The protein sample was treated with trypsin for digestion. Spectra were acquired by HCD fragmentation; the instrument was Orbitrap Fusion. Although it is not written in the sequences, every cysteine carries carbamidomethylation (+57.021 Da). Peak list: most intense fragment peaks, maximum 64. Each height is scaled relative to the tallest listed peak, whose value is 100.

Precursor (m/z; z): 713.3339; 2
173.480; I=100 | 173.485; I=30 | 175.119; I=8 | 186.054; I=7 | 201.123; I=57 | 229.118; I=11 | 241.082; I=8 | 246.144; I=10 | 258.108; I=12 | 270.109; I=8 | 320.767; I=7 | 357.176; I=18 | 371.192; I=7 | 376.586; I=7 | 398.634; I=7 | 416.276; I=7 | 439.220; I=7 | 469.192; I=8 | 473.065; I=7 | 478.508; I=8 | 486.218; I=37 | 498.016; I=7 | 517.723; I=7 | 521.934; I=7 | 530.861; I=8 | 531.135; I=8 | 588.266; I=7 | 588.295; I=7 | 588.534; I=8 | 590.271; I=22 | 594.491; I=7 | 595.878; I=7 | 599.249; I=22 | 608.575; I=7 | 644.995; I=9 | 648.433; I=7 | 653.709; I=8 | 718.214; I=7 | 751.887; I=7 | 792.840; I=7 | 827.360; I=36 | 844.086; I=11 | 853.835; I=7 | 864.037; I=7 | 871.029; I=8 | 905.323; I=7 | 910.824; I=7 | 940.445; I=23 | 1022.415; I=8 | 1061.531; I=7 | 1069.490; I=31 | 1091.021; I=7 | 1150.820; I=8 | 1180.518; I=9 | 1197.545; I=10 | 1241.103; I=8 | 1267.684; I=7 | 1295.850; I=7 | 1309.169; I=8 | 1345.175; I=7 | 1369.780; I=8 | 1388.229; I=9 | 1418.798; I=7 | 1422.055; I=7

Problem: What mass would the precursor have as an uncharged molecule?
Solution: Subtract 1.00728 from the m/z and multiply the result by 2: 1424.653 Da.

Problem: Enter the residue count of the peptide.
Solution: Its length is 11 residues.

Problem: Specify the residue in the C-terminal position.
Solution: K, that is, lysine.

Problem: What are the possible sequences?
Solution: DLQEILDCYEK (confidence 0.99)

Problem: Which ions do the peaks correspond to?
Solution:
- 201.12: a2
- 229.12: b2
- 357.18: b3
- 371.19: int. LQE
- 439.22: y3
- 469.19: b4-NH3
- 486.22: b4
- 590.27: y9-H2O^2+
- 599.25: y4
- 827.36: y6
- 940.45: y7
- 1069.49: y8
- 1180.52: y9-NH3
- 1197.55: y9

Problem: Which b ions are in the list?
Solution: b2, b3 and b4.

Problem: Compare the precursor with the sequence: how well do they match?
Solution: Theory gives m/z 713.3319; the error is then +2.7 ppm.